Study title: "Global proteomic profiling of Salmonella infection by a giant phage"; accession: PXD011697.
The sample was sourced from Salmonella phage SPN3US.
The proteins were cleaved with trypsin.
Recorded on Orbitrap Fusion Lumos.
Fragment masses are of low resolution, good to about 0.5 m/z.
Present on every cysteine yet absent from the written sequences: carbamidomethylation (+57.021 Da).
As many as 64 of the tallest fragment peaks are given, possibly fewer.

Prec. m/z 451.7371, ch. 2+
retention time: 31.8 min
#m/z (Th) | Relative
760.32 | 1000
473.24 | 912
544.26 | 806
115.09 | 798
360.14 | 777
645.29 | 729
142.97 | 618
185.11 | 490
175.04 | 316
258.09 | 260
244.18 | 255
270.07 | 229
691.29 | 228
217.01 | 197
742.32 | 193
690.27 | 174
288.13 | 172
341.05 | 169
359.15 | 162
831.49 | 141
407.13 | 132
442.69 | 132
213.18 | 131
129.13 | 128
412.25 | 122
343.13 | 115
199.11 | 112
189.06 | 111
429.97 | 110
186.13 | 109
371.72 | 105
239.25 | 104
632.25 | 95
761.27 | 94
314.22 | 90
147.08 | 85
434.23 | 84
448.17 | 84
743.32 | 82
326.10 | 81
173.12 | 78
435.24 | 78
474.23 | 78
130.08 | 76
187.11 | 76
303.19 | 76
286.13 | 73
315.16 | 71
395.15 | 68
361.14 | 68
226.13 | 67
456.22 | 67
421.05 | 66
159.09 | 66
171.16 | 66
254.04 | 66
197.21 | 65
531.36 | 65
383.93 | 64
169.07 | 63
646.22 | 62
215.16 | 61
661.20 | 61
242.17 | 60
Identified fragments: 175.04 y1, 303.19 y2, 360.14 y3, 473.24 y4, 544.26 y5, 645.29 y6, 760.32 y7, 831.49 y8, 142.97 b2, 258.09 b3, 359.15 b4, 286.13 y2-17, 343.13 y3-17, 456.22 y4-17, 742.32 y7-18, 341.05 b4-18, 115.09 a2, 442.69 prec-18(2+), 361.14 y3 isotope, 474.23 y4 isotope, 646.22 y6 isotope, 761.27 y7 isotope
Potential peptides:
1) AADTALGQR | 99%
Modified residues: none | Calculated mass: 901.4617 Da | Mass error: -2.3 ppm | Share of listed intensity explained: 62% | Backbone bonds with an ion: 8 of 8 | Source protein: Putative virion structural protein 20 (SPN3US_0167, G5DER0) | Species: Salmonella phage | Neutral mass: 901.460 Da | Residues whose order the peaks leave open: none